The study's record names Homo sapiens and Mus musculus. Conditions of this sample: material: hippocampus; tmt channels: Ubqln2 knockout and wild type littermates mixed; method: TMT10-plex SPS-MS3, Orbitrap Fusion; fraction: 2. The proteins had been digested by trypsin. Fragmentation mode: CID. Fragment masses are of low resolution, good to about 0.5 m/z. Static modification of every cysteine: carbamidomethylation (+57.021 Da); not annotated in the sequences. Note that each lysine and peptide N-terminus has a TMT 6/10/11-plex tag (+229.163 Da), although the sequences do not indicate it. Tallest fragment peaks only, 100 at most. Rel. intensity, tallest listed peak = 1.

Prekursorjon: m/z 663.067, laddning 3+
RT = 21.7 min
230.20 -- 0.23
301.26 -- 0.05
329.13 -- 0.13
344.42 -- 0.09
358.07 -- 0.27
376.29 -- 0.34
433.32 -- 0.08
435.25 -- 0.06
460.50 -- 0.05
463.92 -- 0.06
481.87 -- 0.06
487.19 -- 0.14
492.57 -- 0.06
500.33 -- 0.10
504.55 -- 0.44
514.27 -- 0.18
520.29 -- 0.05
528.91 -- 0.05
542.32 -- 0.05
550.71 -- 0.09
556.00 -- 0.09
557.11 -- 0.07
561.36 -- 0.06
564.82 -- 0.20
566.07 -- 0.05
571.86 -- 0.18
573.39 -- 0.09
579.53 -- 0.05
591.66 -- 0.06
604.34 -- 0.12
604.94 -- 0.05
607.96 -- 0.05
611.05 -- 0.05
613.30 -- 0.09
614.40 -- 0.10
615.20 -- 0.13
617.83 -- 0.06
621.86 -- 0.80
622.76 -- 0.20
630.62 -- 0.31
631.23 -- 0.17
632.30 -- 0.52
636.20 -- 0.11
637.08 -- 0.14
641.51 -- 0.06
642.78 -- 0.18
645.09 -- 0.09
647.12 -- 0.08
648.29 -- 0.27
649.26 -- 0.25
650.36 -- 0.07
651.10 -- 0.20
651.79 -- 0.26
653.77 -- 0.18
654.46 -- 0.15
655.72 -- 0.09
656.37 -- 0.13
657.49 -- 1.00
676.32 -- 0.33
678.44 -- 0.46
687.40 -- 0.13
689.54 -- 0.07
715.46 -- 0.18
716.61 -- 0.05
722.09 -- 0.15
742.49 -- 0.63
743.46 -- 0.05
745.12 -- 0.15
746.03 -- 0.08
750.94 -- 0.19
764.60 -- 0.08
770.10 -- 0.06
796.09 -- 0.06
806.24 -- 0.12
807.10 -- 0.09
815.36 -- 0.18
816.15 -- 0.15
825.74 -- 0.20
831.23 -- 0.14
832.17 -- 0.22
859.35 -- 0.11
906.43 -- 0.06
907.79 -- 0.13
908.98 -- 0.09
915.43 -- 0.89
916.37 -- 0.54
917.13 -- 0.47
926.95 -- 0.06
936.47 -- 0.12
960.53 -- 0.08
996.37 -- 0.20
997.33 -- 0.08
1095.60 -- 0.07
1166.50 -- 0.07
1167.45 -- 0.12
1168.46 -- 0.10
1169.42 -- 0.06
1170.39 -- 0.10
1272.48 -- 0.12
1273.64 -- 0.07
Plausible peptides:
1. QKPGGTTNLQQK	99%
Modified residues: only the fixed ones; Molecular formula: C78[13C]12H154N21[15N]3O25; Theoretical neutral mass: 1986.1831 Da; Backbone bonds with an ion: 10 of 11; Species: Mus musculus; Measured neutral mass: 1986.179 Da; Residues whose order the peaks leave open: P3-G4
Fragment assignments: 376.29 -> y(1); 504.55 -> y(2); 632.30 -> y(3); 859.35 -> y(5); 960.53 -> y(6); 637.08 -> y(10)++; 815.36 -> y(11)++; 715.46 -> b(2); 435.25 -> b(4)++; 463.92 -> b(5)++; 514.27 -> b(6)++; 564.82 -> b(7)++; 621.86 -> b(8)++; 678.44 -> b(9)++; 742.49 -> b(10)++; 487.19 -> y(2)-NH3; 614.40 -> y(3)-H2O; 556.00 -> b(7)-H2O++; 687.40 -> a(2); 358.07 -> b(1) or b(2)++; 716.61 -> b(2) M+1